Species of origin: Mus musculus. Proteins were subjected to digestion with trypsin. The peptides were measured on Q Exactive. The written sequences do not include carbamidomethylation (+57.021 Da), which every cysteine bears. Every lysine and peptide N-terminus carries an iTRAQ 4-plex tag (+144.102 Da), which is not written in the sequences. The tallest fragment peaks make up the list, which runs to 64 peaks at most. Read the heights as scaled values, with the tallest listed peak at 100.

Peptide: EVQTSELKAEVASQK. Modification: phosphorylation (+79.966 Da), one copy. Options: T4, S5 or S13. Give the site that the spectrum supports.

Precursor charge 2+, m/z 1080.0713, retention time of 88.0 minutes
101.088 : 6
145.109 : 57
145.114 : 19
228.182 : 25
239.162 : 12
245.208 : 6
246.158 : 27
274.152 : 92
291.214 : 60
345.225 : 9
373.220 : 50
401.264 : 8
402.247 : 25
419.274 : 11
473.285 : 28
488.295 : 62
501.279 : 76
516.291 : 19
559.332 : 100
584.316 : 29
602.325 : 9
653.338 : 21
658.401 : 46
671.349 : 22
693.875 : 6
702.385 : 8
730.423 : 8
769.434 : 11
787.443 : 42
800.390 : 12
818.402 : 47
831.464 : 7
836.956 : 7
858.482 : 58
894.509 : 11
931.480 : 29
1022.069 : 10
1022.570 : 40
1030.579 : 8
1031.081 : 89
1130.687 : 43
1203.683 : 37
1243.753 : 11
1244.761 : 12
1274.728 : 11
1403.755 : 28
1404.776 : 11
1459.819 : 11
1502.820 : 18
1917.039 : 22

Modification at S13 explains b7 at 931.480, b8 at 1203.683 and b10 at 1403.755; modification at S5 does not. b7 at 931.480, b8 at 1203.683 and b10 at 1403.755: consistent with S13, not with T4. The modification resides on S13; written in full, EVQTSELKAEVAS[Phospho]QK.

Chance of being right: 99%
Assigned peaks:
y1 291.214
y2 419.274
b1 274.152
b2 373.220
b3 501.279
b4 602.325
b6 818.402
b7 931.480
b8 1203.683
b9 1274.728
b10 1403.755
b10²⁺ 702.385
b11 1502.820
b12²⁺ 787.443
y2-H2O 401.264
y2-NH3 402.247
y3-H3PO4 488.295
y4-H3PO4 559.332
y5-H3PO4 658.401
y7-H3PO4 858.482
y8-H3PO4 1130.687
y9-H3PO4 1243.753
y11-H3PO4²⁺ 730.423
y14-H3PO4²⁺ 894.509
b4-H2O 584.316
b5-H2O 671.349
b6-H2O 800.390
b10-NH3²⁺ 693.875
a1 246.158
a2 345.225
a3 473.285
precursor-H3PO4²⁺ 1031.081
cleaved tag 145.109
y9-H3PO4 13C 1244.761